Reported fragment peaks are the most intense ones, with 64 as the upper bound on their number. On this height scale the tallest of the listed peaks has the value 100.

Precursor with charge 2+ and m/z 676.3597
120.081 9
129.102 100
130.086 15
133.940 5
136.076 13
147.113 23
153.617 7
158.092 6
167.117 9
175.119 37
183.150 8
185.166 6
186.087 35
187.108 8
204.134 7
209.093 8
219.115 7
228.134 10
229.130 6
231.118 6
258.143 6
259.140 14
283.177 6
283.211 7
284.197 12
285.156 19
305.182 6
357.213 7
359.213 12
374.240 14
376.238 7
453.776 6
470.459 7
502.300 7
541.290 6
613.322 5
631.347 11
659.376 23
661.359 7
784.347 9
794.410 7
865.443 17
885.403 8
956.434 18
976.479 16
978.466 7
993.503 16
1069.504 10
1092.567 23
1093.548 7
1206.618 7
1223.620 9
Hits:
1. KMVQAYEQNLK: strong
PTMs: none; Monoisotopic mass: 1350.6966 Da; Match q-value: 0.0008
Assignments:
m/z 147.113: y1
m/z 374.240: y3
m/z 502.300: y4
m/z 631.347: y5
m/z 794.410: y6
m/z 865.443: y7
m/z 993.503: y8
m/z 1092.567: y9
m/z 1223.620: y10
m/z 359.213: b3
m/z 978.466: b8
m/z 129.102: y1-H2O
m/z 130.086: y1-NH3
m/z 357.213: y3-NH3
m/z 613.322: y5-H2O
m/z 976.479: y8-NH3
m/z 541.290: b5-NH3
m/z 136.076: imm. Y

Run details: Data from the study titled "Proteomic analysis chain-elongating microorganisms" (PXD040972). Recorded for this sample: organism: Clostridium kluyveri-dominated enrichment culture; material: cell pellet; medium: mineral medium. The digestion used trypsin. Run on Q Exactive, fragmented with HCD.